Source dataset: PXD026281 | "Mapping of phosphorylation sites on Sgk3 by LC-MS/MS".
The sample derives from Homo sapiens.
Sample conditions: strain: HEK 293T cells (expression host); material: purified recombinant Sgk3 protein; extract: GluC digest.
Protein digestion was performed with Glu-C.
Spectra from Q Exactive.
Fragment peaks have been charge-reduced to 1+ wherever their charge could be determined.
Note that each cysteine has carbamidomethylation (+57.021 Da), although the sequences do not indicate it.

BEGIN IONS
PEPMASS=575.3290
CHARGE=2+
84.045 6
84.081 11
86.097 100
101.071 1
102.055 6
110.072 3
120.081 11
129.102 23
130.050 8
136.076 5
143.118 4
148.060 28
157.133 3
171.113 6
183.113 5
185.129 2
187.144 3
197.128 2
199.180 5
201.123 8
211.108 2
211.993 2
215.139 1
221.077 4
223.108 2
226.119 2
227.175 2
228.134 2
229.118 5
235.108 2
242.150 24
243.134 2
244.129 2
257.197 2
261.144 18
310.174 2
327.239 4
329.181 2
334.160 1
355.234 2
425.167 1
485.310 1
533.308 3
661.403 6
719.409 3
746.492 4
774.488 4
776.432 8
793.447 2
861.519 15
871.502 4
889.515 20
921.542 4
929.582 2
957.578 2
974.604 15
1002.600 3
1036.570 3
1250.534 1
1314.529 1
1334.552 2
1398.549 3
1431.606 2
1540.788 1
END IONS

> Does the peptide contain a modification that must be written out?
None.

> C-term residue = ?
Glutamate [E].

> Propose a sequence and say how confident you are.
1) LDKKYAGLLE - confident, 99%

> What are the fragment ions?
immonium E-H2O 84.05
immonium K-NH3 84.08
immonium L/I 86.10
immonium E 102.06
y1-H2O 130.05
immonium Y 136.08
internal GL-CO 143.12
y1 148.06
internal GL 171.11
internal LL-CO 199.18
a2 201.12
b2-H2O 211.11
internal LL 227.18
b2 229.12
internal YA 235.11
internal AGL 242.15
y2-H2O 243.13
internal DK 244.13
internal KK 257.20
y2 261.14
internal AGLL 355.23
b4 485.31
b6 719.41
b7 776.43
y7 793.45
a8 861.52
b8-H2O 871.50
b8 889.52
y8 921.54
a9 974.60
b9 1002.60
y9 1036.57

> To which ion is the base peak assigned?
The peak at m/z 86.097 is the ion immonium L/I, which here means the immonium ion of leucine or isoleucine.

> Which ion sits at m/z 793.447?
The ion y7 accounts for m/z 793.447: the last 7 residues (KYAGLLE), charge 1+.

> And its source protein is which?
Platelet-activating factor acetylhydrolase IB subunit beta (PAFAH1B1, P43034), residues 43 to 52.